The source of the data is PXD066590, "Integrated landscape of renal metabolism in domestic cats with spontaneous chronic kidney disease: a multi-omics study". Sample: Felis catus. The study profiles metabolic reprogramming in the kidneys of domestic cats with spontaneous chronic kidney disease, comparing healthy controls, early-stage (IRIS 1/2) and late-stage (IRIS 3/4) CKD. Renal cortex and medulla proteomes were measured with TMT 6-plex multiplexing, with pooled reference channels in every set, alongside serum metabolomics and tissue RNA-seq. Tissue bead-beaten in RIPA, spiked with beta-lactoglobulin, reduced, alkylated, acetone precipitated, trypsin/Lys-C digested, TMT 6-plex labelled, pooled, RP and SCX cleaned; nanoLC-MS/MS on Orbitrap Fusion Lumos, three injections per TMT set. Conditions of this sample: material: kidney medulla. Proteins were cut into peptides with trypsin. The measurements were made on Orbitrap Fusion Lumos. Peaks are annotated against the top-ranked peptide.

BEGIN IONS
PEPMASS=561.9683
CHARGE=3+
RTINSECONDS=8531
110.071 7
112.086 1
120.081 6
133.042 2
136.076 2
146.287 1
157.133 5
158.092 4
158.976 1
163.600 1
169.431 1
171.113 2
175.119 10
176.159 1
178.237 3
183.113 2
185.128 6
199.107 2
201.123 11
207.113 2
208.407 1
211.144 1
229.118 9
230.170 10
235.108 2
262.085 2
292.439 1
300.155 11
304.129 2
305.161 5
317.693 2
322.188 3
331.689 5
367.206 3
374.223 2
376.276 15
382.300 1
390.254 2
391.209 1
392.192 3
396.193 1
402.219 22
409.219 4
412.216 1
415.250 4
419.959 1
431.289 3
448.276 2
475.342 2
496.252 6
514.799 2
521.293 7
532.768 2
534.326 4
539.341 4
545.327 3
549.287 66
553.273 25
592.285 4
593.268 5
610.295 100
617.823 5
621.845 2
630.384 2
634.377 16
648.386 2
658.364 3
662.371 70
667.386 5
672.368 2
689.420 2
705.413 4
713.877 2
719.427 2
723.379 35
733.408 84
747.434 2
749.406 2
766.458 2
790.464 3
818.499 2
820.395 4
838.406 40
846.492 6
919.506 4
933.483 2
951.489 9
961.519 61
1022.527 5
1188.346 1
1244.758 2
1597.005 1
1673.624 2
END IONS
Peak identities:
- 175.119: y1 +R
- 322.188: y2 +F
- 409.219: y3 +S
- 496.252: y4 +S
- 553.273: y5 +G
- 610.295: y6 +G
- 723.379: y7 +L
- 838.406: y8 +D
- 951.489: y9 +L
- 1022.527: y10 +A
- 402.219: b2 +[+229.1629]-GD
- 549.287: b3 +F
- 662.371: b4 +I
- 733.408: b5 +A
- 846.492: b6 +L
- 961.519: b7 +D
- 158.092: y1-NH3
- 305.161: y2-NH3
- 391.209: y3-H2O
- 392.192: y3-NH3
- 592.285: y6-H2O
- 593.268: y6-NH3
- 820.395: y8-H2O
- 933.483: y9-H2O
- 374.223: a2
- 521.293: a3
- 634.377: a4
- 705.413: a5
- 818.499: a6
- 157.133: internal IA-CO
- 171.113: internal LG
- 185.128: internal IA
- 201.123: internal LD-CO
- 207.113: internal SF-CO
- 229.118: internal LD
- 235.108: internal SF
- 300.155: internal ALD
- 112.086: imm(R-NH3)
- 120.081: imm(F)
- 230.170: cleaved tag
Proposed sequence: [+229.1629]-GDFIALDLGGSSFR, probability 0.99
Molecular formula: C73[13C]4H119N18[15N]O23
Share of listed intensity explained: 84%
Bonds covered: 12 of 13
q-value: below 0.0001
Order taken from the database: G1-D2